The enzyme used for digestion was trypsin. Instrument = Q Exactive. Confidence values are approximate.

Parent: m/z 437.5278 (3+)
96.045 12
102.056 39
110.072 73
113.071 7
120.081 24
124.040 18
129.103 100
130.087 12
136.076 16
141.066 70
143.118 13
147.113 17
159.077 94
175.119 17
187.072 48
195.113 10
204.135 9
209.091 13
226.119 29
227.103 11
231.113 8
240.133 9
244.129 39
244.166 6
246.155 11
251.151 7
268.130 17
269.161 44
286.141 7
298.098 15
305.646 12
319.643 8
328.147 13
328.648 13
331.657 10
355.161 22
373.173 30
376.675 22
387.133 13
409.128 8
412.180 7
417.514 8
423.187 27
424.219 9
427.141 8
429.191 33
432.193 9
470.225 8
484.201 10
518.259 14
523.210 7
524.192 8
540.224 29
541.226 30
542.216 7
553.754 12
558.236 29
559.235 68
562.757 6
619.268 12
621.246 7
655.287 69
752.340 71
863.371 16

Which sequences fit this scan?
GEDKEPPEC[Carbamidomethyl]HL [secure, 99%]

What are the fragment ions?
ion	m/z
E immonium	102.056
H immonium	110.072
a2	159.077
b2	187.072
internal-PP	195.113
internal-EP-H2O	209.091
internal-EP	227.103
internal-DK	244.129
y2-H2O	251.151
y2	269.161
internal-C[Carbamidomethyl]H	298.098
b6-H2O++	319.643
y5++	328.147
b6++	328.648
internal-EDK-H2O	355.161
internal-EDK	373.173
y6++	376.675
internal-PEC[Carbamidomethyl]	387.133
internal-EC[Carbamidomethyl]H-H2O	409.128
b4-H2O	412.180
internal-EC[Carbamidomethyl]H	427.141
y3	429.191
y7-H2O++	432.193
internal-DKEP	470.225
internal-PEC[Carbamidomethyl]H	524.192
y4-H2O	540.224
b5-H2O	541.226
y9-H2O++	553.754
y4	558.236
b5	559.235
y9++	562.757
internal-PPEC[Carbamidomethyl]H	621.246
y5	655.287
y6	752.340
y7-H2O	863.371